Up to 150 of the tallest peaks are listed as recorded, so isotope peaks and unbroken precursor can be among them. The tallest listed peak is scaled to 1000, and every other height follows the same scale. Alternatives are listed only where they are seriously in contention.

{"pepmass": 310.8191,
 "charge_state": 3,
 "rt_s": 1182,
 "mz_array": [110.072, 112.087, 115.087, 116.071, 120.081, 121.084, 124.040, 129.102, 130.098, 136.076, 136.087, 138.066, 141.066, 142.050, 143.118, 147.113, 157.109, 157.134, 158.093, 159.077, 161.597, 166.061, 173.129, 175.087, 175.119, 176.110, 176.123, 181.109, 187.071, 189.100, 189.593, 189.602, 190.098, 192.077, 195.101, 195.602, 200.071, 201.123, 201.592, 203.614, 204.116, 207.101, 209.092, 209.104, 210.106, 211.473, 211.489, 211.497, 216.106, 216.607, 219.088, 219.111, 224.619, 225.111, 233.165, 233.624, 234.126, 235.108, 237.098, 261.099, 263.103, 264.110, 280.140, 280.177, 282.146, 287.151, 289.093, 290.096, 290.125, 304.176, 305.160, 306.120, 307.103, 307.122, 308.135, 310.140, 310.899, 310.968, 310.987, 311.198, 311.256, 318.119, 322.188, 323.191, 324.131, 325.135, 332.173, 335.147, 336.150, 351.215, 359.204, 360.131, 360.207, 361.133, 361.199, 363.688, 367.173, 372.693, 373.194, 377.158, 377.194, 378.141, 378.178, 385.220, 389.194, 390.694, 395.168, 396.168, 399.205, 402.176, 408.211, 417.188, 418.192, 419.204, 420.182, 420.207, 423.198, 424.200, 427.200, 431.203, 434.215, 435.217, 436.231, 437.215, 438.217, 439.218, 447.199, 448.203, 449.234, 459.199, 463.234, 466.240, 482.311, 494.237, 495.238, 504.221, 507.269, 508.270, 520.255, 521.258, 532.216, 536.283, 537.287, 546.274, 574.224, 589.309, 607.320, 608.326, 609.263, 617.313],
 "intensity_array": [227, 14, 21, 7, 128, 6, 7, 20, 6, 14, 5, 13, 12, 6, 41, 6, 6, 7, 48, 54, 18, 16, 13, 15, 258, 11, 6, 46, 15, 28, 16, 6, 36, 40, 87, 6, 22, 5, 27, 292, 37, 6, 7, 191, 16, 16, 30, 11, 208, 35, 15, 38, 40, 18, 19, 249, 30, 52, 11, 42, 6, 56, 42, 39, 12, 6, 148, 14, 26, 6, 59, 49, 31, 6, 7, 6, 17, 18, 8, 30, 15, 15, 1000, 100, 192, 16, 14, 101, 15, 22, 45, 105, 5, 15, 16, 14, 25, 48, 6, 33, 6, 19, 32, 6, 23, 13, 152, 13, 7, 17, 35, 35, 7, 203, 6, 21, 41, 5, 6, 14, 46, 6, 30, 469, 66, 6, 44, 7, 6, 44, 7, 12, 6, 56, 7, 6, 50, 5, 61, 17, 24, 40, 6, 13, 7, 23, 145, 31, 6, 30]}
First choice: DAHAVDFR
Chance of being right: 0.99
PTMs: none; Theoretical neutral mass: 929.4355 Da; Precursor mass error: -0.1 ppm; Protein's organism: Homo sapiens; Precursor neutral mass: 929.435 Da; Residues whose order the peaks leave open: none
Marked peaks:
ion	m/z
y1	175.119
y2	322.188
y2++	161.597
y3	437.215
y3++	219.111
y4	536.283
y5	607.320
y6++	372.693
y7++	408.211
b2	187.071
b3	324.131
b4	395.168
b5	494.237
b6	609.263
y1-H2O	157.109
y1-NH3	158.093
y2-H2O	304.176
y2-NH3	305.160
y3-H2O	419.204
y5-H2O	589.309
y6-H2O++	363.688
y7-H2O++	399.205
b3-H2O	306.120
b4-H2O	377.158
a2	159.077
a4	367.173
a5	466.240
internal-AH-CO	181.109
internal-AH	209.104
internal-DF-CO	235.108
internal-DF	263.103
internal-AHA	280.140
internal-HAVD	423.198
imm H	110.072
imm R-NH3	112.087
imm F	120.081
imm F isotope	121.084
y1 isotope	176.123
internal-AH isotope	210.106
b3-H2O isotope	307.122
y2 isotope	323.191
b3 isotope	325.135
y6++ isotope	373.194
b4 isotope	396.168
y3-H2O isotope	420.207
internal-HAVD isotope	424.200
y3 isotope	438.217
y3 2nd isotope	439.218
b5 isotope	495.238
y4 isotope	537.287
y5 isotope	608.326

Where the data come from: Source organism: Homo sapiens. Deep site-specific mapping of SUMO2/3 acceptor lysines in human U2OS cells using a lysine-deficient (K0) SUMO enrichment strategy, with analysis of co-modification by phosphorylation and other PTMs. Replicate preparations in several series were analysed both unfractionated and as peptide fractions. The sample: strain: U2OS; material: cells; method: Q Exactive HF. For digestion, trypsin was used. Fragmentation = HCD.